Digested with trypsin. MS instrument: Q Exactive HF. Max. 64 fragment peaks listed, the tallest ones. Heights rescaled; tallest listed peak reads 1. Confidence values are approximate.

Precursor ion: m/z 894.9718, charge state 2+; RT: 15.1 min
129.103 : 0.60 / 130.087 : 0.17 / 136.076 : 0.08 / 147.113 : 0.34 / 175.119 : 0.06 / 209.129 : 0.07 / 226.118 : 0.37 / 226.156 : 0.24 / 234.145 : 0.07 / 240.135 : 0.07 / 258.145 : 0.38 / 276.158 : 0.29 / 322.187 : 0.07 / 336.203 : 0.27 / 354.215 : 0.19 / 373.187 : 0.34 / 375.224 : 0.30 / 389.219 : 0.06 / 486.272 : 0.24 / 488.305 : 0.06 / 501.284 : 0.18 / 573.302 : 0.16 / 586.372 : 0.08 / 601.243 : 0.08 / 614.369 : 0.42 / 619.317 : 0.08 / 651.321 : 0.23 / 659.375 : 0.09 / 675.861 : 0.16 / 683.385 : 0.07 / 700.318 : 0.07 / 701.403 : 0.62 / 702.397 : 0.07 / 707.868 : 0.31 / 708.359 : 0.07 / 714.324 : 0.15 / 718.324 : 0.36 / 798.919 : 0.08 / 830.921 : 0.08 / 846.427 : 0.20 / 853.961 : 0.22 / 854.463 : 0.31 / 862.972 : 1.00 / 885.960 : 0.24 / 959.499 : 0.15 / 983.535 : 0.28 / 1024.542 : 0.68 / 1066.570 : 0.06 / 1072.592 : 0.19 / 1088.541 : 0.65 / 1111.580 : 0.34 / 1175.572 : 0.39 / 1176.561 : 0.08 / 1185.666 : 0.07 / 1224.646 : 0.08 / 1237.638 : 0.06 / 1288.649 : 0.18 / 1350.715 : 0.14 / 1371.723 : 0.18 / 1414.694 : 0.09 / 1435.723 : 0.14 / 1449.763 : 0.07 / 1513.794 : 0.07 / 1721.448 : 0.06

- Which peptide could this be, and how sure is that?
  KPQFLSPGQM(ox)GNIVEK
Posterior probability: 0.99

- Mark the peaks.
  129.103 [y1-H2O], 130.087 [y1-NH3], 147.113 [y1], 209.129 [b2-NH3], 226.118 [int PQ], 226.156 [b2], 258.145 [y2-H2O], 276.158 [y2], 336.203 [b3-H2O], 354.215 [b3], 373.187 [int PQF], 375.224 [y3], 389.219 [int QFL], 486.272 [int PQFL], 488.305 [y4], 501.284 [b4], 573.302 [int PQFLS], 586.372 [a5], 601.243 [int PGQM(ox)GN], 614.369 [b5], 651.321 [b12²⁺], 659.375 [y6], 683.385 [b6-H2O], 701.403 [b6], 707.868 [b13²⁺], 830.921 [y15²⁺], 862.972 [parent-CH4SO²⁺], 885.960 [parent-H2O²⁺], 983.535 [b9], 1024.542 [y10-CH4SO], 1066.570 [b10-CH4SO], 1088.541 [y10], 1111.580 [y11-CH4SO], 1175.572 [y11], 1237.638 [b12-CH4SO], 1288.649 [y12], 1350.715 [b13-CH4SO], 1371.723 [y13-CH4SO], 1414.694 [b13], 1435.723 [y13], 1513.794 [b14]

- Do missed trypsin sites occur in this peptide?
  Count: 0.

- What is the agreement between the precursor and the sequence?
  Against the calculated m/z of 894.9693, the error is +2.8 ppm.